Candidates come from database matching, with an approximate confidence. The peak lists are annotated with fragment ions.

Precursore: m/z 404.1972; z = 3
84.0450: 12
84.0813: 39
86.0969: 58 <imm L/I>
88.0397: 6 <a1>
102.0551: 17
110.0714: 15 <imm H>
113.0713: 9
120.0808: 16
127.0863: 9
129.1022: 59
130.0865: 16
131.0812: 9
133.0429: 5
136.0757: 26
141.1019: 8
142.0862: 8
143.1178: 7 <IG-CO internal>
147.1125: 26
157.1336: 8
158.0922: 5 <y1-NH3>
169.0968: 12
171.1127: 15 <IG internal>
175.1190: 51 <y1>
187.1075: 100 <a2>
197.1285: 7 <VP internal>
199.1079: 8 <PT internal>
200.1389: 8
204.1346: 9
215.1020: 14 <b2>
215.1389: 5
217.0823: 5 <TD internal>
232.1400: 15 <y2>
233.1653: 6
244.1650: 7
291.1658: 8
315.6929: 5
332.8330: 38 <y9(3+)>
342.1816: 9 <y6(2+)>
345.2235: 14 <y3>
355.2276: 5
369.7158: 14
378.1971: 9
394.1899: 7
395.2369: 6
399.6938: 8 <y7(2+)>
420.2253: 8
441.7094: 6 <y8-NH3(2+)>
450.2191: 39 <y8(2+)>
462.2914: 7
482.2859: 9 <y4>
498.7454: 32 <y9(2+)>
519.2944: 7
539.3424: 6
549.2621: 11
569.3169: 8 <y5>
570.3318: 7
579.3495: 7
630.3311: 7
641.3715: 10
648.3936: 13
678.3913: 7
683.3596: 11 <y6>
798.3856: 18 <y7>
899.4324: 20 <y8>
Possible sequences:
1. DVPTDNSHIGR 0.99
Modifications: none; Chemical formula: C49H79N17O19; Monoisotopic mass: 1209.5738 Da; Precursor mass error: -3.3 ppm; Bonds covered: 9 of 10; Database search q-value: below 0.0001

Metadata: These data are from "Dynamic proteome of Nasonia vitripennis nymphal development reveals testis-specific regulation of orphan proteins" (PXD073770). The material is from Nasonia vitripennis. The digestion used trypsin. The experiment used Q Exactive HF as its mass spectrometer.